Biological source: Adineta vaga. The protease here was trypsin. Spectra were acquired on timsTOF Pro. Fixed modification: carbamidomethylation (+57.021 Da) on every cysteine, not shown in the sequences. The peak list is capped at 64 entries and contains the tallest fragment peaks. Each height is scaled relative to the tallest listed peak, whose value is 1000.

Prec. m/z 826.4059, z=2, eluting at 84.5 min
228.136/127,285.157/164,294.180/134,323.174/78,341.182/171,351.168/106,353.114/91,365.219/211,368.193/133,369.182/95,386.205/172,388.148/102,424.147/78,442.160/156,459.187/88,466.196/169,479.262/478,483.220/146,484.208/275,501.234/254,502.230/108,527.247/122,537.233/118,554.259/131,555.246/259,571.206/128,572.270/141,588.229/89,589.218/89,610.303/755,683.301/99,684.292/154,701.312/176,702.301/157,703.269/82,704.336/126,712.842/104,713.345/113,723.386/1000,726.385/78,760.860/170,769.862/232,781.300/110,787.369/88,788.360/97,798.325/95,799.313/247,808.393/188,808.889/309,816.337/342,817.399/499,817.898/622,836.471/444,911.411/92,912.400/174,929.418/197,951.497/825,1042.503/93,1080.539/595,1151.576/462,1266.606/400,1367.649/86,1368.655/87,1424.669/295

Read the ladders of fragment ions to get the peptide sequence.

The 2+ precursor ion, m/z 826.4059, has neutral mass 1650.797 Da.

y series from the C-terminal end, starting value H2O + H+ (19.018):
y2 294.180: +275.162 = possibly F + K (order not shown)
y3 365.219: +71.039 = A
y4 479.262: +114.043 = N
y5 610.303: +131.041 = M
y6 723.386: +113.083 = L/I
y7 836.471: +113.085 = L/I
y8 951.497: +115.026 = D
y9 1080.539: +129.042 = E
y10 1151.576: +71.037 = A
y11 1266.606: +115.030 = D
y12 1367.649: +101.043 = T
y13 1424.669: +57.020 = G
Subtracting the last y ion from MH+: 227.14 = possibly A + R, or L/I + N, or Q + V (order not shown)

b series from the N-terminal end, starting value H+ (1.007):
b2 228.136: +227.129 = possibly A + R, or L/I + N, or Q + V (order not shown)
b3 285.157: +57.021 = G
b4 386.205: +101.048 = T
b5 501.234: +115.029 = D
b6 572.270: +71.036 = A
b7 701.312: +129.042 = E
b8 816.337: +115.025 = D
b9 929.418: +113.081 = L/I
b10 1042.503: +113.085 = L/I

So far the sequence reads <227.129>GTDAEDLLMNA<275.162>, with masses in place of the unread parts. L is written for L/I.

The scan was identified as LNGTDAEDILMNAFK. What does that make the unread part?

Gap 227.129 -> LN (227.127)
Gap 275.162 -> FK (275.163)
Its calculated mass is 1650.792 Da, and the precursor gives 1650.797.

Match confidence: 99%
Labelled peaks: b2+ (228.136); b3+ (285.157); y2+ (294.180); y3+ (365.219); b4-H2O+ (368.193); b4-NH3+ (369.182); b4+ (386.205); int(NGTD) (388.148); y4+ (479.262); b5-H2O+ (483.220); b5-NH3+ (484.208); b5+ (501.234); b6-H2O+ (554.259); b6-NH3+ (555.246); b6+ (572.270); y5+ (610.303); b7-H2O+ (683.301); b7-NH3+ (684.292); b7+ (701.312); y13++ (712.842); y13++ M+1 (713.345); y6+ (723.386); y14-H2O++ (760.860); y14++ (769.862); b8-H2O+ (798.325); b8-NH3+ (799.313); b8+ (816.337); p-H2O++ (817.399); p-NH3++ (817.898); y7+ (836.471); b9-H2O+ (911.411); b9-NH3+ (912.400); b9+ (929.418); y8+ (951.497); b10+ (1042.503); y9+ (1080.539); y10+ (1151.576); y11+ (1266.606); y12+ (1367.649); y12+ M+1 (1368.655); y13+ (1424.669)